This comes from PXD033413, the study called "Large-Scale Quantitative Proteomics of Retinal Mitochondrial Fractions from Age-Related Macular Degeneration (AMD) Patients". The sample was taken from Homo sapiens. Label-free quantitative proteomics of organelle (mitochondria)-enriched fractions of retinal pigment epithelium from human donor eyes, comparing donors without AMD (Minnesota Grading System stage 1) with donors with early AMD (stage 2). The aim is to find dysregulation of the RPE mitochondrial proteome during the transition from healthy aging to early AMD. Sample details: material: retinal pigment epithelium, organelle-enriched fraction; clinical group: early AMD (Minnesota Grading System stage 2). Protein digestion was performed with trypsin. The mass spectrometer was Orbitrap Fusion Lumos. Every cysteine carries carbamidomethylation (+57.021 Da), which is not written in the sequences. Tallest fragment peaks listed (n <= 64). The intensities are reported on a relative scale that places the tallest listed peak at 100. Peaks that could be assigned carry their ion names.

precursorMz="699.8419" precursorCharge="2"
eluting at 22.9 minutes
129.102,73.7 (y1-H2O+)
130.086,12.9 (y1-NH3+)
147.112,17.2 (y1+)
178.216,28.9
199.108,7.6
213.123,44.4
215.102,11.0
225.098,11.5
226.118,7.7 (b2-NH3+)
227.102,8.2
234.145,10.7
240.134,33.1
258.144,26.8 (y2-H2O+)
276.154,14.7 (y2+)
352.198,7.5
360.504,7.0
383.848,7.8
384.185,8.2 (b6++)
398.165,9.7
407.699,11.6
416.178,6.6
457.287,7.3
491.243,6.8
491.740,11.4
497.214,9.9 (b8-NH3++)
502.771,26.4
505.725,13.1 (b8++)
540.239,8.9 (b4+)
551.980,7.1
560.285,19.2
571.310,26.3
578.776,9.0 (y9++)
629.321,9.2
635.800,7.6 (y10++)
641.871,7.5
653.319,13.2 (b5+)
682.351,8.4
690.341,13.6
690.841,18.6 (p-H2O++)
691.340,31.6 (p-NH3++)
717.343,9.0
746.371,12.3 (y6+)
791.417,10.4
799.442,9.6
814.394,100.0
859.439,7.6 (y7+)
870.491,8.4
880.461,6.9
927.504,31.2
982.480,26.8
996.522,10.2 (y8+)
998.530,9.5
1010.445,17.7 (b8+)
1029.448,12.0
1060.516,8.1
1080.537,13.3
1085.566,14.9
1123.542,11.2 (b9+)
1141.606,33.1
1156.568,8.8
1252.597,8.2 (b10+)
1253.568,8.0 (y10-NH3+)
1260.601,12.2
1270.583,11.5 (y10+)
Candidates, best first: {"KNCHLNENIEK": "99%"}
Modified residues: only the fixed ones; Formula: C57H95N19O20S; Mass error: -2.1 ppm; Share of listed intensity explained: 35%; Bond coverage: 9 of 10; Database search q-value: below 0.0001; Source protein: Isopentenyl-diphosphate Delta-isomerase 1 (IDI1, Q13907); Position in protein: 37-47; Protein's organism: Homo sapiens; Residues whose order the peaks leave open: E7-N8